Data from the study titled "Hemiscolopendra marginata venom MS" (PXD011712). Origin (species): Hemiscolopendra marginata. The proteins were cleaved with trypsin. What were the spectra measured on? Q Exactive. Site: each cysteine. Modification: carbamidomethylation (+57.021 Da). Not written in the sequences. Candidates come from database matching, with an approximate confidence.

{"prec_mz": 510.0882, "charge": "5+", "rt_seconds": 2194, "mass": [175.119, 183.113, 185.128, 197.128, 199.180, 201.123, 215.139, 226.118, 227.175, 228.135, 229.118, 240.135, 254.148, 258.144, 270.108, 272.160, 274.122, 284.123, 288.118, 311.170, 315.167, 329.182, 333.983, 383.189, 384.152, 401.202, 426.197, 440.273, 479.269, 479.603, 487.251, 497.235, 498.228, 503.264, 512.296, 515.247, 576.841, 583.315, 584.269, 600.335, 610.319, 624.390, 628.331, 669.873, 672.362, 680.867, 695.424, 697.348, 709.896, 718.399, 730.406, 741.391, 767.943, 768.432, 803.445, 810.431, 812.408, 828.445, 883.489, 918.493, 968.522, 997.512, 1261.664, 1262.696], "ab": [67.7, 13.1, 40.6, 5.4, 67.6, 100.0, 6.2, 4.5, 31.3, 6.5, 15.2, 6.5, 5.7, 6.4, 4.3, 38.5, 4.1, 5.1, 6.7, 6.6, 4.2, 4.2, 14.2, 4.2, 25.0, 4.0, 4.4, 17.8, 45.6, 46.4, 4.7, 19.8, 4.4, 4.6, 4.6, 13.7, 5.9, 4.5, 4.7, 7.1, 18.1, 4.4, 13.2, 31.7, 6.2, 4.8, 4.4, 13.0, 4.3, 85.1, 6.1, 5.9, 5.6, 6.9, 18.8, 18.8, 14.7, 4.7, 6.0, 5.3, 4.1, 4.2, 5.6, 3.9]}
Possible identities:
1) ILSAEGGLSIAVPGELRGMALAHKR - 0.99
Formula: C111H192N34O32S
Precursor neutral mass: 2545.405 Da
Residues whose order the peaks leave open: S3-G7, L8-S9, G14-E15, L16-R17, G18-M19, L21-A22, H23-K24
Assigned peaks: 175.119 = y1, 183.113 = internal LS-H2O, 185.128 = internal IA, 197.128 = internal VP, 199.180 = a2, 201.123 = internal LS, 227.175 = b2, 228.135 = internal GGL, 240.135 = internal GLS-H2O, 254.148 = internal VPG, 258.144 = internal GLS, 270.108 = internal SAE-H2O, 272.160 = internal LSA, 284.123 = internal PGE, 288.118 = internal SAE, 315.167 = internal GGLS, 383.189 = internal VPGE, 401.202 = internal LSAE, 440.273 = y3, 479.269 = y13³⁺, 479.603 = y13³⁺ iso1, 512.296 = y14³⁺, 576.841 = y10²⁺, 600.335 = a7, 610.319 = b7-H2O, 624.390 = y5, 628.331 = b7, 669.873 = y12²⁺, 695.424 = y6, 718.399 = y13²⁺, 803.445 = y15²⁺, 810.431 = b9-H2O, 828.445 = b9, 883.489 = y8